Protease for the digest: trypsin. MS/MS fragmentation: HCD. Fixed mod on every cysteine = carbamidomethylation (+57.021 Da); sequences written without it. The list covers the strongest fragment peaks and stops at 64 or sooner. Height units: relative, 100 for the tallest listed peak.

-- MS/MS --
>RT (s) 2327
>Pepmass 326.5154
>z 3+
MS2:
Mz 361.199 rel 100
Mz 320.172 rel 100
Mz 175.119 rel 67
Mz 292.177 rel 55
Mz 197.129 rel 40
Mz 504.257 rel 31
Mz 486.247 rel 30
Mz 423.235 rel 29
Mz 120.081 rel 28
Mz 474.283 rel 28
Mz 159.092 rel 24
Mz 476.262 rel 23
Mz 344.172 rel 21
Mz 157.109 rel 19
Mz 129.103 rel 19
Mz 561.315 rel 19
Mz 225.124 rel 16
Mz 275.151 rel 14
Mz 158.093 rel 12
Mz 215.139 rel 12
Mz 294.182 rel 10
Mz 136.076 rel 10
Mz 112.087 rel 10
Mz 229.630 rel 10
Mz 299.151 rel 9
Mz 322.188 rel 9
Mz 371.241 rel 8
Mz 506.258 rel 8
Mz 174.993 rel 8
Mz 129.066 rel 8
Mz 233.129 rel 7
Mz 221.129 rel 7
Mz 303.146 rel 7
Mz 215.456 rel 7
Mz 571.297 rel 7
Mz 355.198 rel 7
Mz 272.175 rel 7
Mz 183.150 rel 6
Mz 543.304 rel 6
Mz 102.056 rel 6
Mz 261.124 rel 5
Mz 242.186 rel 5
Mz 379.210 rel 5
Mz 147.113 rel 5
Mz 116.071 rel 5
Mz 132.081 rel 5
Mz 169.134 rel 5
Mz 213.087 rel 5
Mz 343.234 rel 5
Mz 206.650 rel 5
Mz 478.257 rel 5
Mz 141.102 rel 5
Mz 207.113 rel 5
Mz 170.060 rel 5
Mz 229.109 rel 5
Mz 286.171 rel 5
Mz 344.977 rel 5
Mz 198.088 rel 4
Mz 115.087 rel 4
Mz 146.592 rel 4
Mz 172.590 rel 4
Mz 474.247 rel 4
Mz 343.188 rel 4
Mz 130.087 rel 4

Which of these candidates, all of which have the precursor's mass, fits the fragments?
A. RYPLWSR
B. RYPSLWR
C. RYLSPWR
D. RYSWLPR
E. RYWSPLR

Candidate B, RYPSLWR.

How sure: 99%
Identified fragments:
mz,ion
112.087,imm R-NH3
136.076,imm Y
157.109,y1-H2O
158.093,y1-NH3
159.092,imm W
172.590,y2-NH3++
175.119,y1
233.129,internal YP-CO
261.124,internal YP
292.177,a2
303.146,b2-NH3
320.172,b2
343.188,y2-H2O
344.172,y2-NH3
361.199,y2
474.283,y3
476.262,a4
486.247,b4-H2O
504.257,b4
543.304,y4-H2O
561.315,y4